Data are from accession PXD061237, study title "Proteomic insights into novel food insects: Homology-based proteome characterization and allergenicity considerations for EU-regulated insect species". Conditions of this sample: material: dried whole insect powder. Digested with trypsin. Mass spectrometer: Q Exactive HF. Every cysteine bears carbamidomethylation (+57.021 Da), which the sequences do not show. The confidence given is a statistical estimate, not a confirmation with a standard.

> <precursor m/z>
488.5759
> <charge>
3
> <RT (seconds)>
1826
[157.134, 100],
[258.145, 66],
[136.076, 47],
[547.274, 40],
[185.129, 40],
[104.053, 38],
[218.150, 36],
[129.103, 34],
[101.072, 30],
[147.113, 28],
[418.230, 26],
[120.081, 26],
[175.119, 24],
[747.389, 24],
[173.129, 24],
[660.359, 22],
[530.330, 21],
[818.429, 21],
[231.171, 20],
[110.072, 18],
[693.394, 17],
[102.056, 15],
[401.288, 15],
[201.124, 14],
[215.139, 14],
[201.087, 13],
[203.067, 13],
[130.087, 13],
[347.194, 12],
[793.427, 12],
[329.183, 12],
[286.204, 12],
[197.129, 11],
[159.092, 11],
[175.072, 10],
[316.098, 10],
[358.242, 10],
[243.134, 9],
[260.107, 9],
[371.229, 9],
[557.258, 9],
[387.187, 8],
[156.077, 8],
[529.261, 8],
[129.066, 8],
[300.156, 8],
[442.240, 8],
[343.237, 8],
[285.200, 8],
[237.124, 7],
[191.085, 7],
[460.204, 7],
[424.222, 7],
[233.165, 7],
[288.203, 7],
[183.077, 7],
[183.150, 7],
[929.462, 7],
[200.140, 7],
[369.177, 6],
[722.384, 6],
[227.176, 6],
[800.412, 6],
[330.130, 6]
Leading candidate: ALDSMQASLEAEAK, 0.99
Mods: none | Molecular formula: C60H102N16O24S | Calculated monoisotopic mass: 1462.6974 Da | Observed mass: 1462.706 Da | Residues whose order the peaks leave open: A1-L2, M5-Q6
Fragment assignments:
* 101.072 = immonium Q
* 102.056 = immonium E
* 104.053 = immonium M
* 129.103 = y1-H2O
* 130.087 = y1-NH3
* 147.113 = y1
* 157.134 = a2
* 175.072 = DS-CO internal
* 183.077 = EA-H2O internal
* 185.129 = b2
* 200.140 = y2-H2O
* 201.087 = EA internal
* 201.124 = y2-NH3
* 203.067 = DS internal
* 215.139 = LE-CO internal
* 218.150 = y2
* 243.134 = LE internal
* 260.107 = MQ internal
* 300.156 = b3
* 329.183 = y3-H2O
* 330.130 = EAE internal
* 347.194 = y3
* 369.177 = b4-H2O
* 387.187 = b4
* 418.230 = y4
* 529.261 = y5-H2O
* 547.274 = y5
* 660.359 = y6
* 747.389 = y7
* 800.412 = y8-H2O
* 818.429 = y8
* 929.462 = y9-NH3